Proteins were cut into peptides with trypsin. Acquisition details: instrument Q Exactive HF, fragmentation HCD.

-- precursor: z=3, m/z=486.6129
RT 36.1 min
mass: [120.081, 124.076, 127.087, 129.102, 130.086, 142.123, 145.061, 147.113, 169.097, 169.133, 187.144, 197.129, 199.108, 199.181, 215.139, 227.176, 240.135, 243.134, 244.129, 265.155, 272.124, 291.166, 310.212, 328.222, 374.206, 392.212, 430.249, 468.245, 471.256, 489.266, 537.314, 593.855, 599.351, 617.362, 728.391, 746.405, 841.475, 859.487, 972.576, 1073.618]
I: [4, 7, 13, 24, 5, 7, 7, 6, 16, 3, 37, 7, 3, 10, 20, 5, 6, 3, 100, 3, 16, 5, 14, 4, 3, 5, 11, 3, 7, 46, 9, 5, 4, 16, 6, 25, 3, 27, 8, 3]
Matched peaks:
- 147.113: y1 +K
- 291.166: y3 +GS
- 392.212: y4 +T
- 489.266: y5 +P
- 617.362: y6 +K
- 746.405: y7 +E
- 859.487: y8 +I
- 430.249: y8^2
- 972.576: y9 +I
- 1073.618: y10 +T
- 537.314: y10^2
- 593.855: y11^2 +L
- 272.124: b2 +D[+57.0215]V
- 841.475: b7
- 129.102: y1-H2O
- 130.086: y1-NH3
- 374.206: y4-H2O
- 471.256: y5-H2O
- 728.391: y7-H2O
- 468.245: b4-H2O
- 145.061: a1
- 244.129: a2
- 187.144: LT-CO internal
- 197.129: LT-H2O internal
- 199.108: PT internal
- 199.181: II-CO internal
- 215.139: LT internal
- 227.176: II internal
- 243.134: IE internal
- 310.212: LTI-H2O internal
- 328.222: LTI internal
Candidates, best first: {"D[+57.0215]VLTIIEKPTGSK": "low", "[+57.0215]-DVLTIIEKPTGSK": "very low"}
Measured neutral mass: 1456.817 Da